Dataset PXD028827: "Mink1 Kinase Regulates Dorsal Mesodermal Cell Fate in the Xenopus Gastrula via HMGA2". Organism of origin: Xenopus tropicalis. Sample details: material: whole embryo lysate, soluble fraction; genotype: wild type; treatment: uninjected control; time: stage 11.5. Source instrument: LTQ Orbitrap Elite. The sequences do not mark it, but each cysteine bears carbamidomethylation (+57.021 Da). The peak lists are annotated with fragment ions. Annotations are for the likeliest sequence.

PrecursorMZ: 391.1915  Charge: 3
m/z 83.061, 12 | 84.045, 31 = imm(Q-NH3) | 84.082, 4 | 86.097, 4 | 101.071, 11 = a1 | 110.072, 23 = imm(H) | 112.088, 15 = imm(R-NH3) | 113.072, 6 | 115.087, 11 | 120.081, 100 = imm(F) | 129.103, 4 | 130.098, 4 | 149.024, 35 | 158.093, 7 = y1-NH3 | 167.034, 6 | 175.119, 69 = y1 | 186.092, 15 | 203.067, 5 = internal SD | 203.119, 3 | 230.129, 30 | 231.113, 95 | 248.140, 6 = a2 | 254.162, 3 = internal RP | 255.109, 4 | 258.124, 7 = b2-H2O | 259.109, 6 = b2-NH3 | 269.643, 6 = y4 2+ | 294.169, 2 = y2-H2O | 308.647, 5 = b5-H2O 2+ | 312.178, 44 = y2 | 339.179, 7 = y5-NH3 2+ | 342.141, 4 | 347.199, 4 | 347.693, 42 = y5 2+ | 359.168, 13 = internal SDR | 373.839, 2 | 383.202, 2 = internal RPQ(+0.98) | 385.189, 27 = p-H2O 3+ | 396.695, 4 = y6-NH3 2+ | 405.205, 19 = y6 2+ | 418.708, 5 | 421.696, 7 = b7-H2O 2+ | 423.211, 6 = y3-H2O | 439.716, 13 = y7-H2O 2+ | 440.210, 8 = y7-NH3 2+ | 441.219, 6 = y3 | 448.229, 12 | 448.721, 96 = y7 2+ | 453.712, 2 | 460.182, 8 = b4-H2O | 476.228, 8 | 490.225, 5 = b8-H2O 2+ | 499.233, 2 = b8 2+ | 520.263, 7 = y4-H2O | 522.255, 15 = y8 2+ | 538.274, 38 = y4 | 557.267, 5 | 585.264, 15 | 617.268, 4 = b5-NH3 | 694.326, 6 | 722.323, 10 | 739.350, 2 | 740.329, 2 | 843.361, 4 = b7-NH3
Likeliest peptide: QFSDRPQ(+0.98)HR
Match confidence: 0.99
Monoisotopic mass: 1170.5530 Da
Error: -0.3 ppm
Observed mass: 1170.553 Da